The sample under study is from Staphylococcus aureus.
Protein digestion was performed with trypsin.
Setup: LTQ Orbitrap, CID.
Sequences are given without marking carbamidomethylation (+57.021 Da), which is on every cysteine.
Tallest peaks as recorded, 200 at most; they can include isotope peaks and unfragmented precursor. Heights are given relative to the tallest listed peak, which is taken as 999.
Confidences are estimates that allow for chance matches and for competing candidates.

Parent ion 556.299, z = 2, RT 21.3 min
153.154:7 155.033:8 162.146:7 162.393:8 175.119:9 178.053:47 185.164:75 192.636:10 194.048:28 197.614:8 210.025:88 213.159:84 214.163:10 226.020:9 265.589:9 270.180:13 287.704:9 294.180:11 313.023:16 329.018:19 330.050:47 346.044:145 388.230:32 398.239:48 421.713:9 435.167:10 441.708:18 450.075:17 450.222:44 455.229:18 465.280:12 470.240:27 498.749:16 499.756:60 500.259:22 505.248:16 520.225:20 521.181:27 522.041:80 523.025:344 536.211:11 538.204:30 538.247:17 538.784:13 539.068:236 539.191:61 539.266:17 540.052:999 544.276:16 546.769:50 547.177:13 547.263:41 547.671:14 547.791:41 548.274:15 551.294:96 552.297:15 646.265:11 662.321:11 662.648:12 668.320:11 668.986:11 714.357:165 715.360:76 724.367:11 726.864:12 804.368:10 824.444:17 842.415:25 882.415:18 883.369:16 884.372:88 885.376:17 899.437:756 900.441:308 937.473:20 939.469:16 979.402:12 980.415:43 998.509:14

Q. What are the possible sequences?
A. IVGQYYNVR 99%

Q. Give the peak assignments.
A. 175.119 [y1+]; 388.230 [y3+]; 551.294 [y4+]; 714.357 [y5+]; 842.415 [y6+]; 421.713 [y6++]; 899.437 [y7+]; 450.222 [y7++]; 998.509 [y8+]; 499.756 [y8++]; 213.159 [b2+]; 270.180 [b3+]; 398.239 [b4+]; 724.367 [b6+]; 937.473 [b8+]; 882.415 [y7-NH3+]; 441.708 [y7-NH3++]; 544.276 [b5-NH3+]; 185.164 [a2+]; 547.791 [prec-NH3++]; 214.163 [b2+ iso1]; 500.259 [y8++ iso1]; 552.297 [y4+ iso1]; 715.360 [y5+ iso1]; 900.441 [y7+ iso1]

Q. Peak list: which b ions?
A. b2, b3, b4, b6 and b8.